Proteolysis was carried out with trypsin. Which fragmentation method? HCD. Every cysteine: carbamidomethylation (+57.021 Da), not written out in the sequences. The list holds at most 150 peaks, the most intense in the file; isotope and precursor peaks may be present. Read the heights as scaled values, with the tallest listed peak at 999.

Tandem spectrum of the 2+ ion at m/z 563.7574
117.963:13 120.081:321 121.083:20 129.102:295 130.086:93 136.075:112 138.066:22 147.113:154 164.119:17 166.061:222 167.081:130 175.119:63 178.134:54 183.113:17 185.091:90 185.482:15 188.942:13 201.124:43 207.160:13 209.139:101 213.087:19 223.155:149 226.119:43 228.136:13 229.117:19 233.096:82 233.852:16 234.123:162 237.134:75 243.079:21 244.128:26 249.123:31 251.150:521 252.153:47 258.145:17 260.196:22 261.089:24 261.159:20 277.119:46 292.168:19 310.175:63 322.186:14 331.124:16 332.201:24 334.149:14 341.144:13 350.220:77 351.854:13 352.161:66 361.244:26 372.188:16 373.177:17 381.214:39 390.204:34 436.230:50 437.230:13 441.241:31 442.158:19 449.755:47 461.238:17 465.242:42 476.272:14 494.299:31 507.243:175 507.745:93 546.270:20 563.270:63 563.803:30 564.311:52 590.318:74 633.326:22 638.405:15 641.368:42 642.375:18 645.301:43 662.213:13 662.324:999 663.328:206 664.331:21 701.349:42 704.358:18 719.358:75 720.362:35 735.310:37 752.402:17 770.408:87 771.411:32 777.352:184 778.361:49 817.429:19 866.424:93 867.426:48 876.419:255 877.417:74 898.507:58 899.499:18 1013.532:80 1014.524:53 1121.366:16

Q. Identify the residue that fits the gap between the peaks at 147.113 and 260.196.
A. The residue matching the gap of 113.083 is leucine or isoleucine (L/I), residue mass 113.084.

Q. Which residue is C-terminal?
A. K = lysine.

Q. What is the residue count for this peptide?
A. 9 residues in total.

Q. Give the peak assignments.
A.
147.113,y1
260.196,y2
361.244,y3
476.272,y4
590.318,y5
719.358,y6
866.424,y7
261.089,b2
129.102,y1-18
130.086,y1-17
701.349,y6-18
243.079,b2-18
233.096,a2
120.081,immonium F
121.083,immonium F isotope
720.362,y6 isotope
867.426,y7 isotope

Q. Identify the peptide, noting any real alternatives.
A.
  EMFENDTLK: 99%
Probable second peptide in the scan: LHVDPENFR, charge 2, m/z 563.79; its peaks: y1 175.119, b2 251.150, y2 322.186, b3 350.220, y3 436.230, b4 465.242, y5 662.324, y6 777.352, y7 876.419